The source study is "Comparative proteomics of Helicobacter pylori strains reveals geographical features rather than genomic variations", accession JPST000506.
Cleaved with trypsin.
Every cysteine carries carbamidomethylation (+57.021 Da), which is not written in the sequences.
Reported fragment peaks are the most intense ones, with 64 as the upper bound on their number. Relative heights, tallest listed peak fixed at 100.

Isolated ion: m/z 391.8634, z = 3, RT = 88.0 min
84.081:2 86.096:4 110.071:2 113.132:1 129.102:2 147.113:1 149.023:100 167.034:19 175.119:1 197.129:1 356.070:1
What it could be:
1) GNYRHELER	doubtful, 35%
Precursor neutral mass: 1172.568 Da
Matched peaks: imm(L/I) = 86.096, imm(H) = 110.071, y1 = 175.119